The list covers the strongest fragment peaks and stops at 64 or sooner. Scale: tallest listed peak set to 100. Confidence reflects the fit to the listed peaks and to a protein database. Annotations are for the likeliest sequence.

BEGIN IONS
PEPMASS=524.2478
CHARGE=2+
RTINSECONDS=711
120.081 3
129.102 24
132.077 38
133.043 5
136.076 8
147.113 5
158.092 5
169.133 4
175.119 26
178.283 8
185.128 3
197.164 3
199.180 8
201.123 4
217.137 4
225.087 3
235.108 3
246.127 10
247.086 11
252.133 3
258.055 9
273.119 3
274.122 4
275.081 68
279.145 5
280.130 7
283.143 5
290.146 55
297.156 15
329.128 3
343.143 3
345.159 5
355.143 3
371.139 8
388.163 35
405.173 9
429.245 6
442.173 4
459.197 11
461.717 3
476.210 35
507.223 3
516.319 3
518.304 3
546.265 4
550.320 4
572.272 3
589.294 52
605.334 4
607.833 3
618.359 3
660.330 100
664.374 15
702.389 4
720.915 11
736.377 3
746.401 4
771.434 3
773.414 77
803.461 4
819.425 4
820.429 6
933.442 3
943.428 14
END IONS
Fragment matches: y1 +R at 175.119 | y2 +D at 290.146 | y3 +D at 405.173 | y4 +A at 476.210 | y5 +L at 589.294 | y6 +A at 660.330 | y7 +L at 773.414 | y8 +C(cam) at 933.442 | b2 +NC(cam) at 275.081 | b3 +L at 388.163 | b4 +A at 459.197 | y1-NH3 at 158.092 | y2-NH3 at 273.119 | y5-NH3 at 572.272 | b2-NH3 at 258.055 | b3-NH3 at 371.139 | b4-NH3 at 442.173 | a2 at 247.086 | LA internal at 185.128 | C(cam)L-CO internal at 246.127 | C(cam)L internal at 274.122 | C(cam)LA internal at 345.159 | imm C(cam) at 133.043
Putative peptide: NC(cam)LALADDR 99%
Theoretical neutral mass: 1046.4815 Da | Error: -0.4 ppm | Backbone bonds with an ion: 8 of 8 | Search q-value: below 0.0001 | From protein: Core histone macro-H2A.1 (Macroh2a1, Q9QZQ8) | Location: 293-301 | Organism: Mus musculus | Precursor neutral mass: 1046.481 Da | Residues whose order the peaks leave open: none

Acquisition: Source organism: Mus musculus. Experimental condition: material: chromatoid body from testis; genotype: control (Smg6 floxed, Ngn3-Cre negative); extract: DDX4 immunoprecipitation (chromatoid body isolation). The peptides result from digestion with trypsin. Spectra from LTQ Orbitrap Elite, fragmentation method HCD.